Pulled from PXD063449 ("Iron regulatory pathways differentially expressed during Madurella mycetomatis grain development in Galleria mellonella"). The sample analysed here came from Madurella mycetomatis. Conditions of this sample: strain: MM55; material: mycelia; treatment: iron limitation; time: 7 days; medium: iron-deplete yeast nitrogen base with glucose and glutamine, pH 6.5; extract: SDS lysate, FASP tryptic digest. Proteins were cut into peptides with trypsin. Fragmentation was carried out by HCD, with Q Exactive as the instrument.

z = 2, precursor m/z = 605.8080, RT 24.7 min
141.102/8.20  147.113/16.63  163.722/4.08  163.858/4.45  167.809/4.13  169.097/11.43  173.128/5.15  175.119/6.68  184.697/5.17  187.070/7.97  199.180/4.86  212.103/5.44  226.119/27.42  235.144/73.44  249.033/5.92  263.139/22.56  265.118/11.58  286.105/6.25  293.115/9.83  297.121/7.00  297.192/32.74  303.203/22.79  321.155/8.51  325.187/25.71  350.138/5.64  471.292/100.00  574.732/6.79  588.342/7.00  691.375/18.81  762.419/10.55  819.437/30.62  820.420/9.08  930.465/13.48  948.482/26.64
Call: VYEGAGYPAGVK - confident, 99%
Modified residues: none; Monoisotopic mass: 1209.6030 Da; Mass error: -1.3 ppm; Matched intensity: 77%; Bond coverage: 7 of 11; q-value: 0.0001; From protein: Hypoxia up-regulated protein 1 (MMYC01_209757, A0A175VQ26); Location: 460-471; Measured neutral mass: 1209.601 Da; Residues the ladder does not order: V1-Y2, G6-Y7, P8-A9, G10-V11
Explained peaks: 141.102 [PA-CO internal] | 147.113 [y1+] | 169.097 [PA internal] | 187.070 [EG internal] | 226.119 [PAG internal] | 235.144 [a2+] | 263.139 [b2+] | 265.118 [YE-CO internal] | 293.115 [YE internal] | 303.203 [y3+] | 325.187 [PAGV internal] | 471.292 [y5+] | 691.375 [y7+] | 762.419 [y8+] | 819.437 [y9+] | 930.465 [y10-H2O+] | 948.482 [y10+]